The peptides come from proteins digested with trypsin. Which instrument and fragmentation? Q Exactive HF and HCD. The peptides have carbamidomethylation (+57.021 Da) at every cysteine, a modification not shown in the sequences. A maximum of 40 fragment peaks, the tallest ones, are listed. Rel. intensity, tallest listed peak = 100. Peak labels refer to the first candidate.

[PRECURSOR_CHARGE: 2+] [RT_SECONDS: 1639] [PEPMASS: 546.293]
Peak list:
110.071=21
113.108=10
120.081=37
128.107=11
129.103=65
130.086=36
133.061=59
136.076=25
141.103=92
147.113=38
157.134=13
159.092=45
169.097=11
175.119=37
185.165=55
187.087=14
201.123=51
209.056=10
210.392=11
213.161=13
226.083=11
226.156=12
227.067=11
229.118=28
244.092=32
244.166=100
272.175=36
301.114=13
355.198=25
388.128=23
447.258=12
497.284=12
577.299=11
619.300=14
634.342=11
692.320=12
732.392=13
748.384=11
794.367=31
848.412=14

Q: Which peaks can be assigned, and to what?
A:
ion	m/z
y1	147.113
y5	447.258
y7	619.300
y8	732.392
b2	213.161
y1-H2O	129.103
y1-NH3	130.086
a2	185.165

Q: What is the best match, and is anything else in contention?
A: IVM[Oxidation]LGDSGVGK (prob. 99%)

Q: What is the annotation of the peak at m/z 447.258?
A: The signal at m/z 447.258 corresponds to y5, namely the last 5 residues (SGVGK), charge 1+.

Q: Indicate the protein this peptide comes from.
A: Uncharacterized protein (PTTT1_LOCUS43158, A0A8J9X5V5), residues 17 to 27.

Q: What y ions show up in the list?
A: y1, y5, y7 and y8.

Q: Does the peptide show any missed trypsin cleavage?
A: It has none.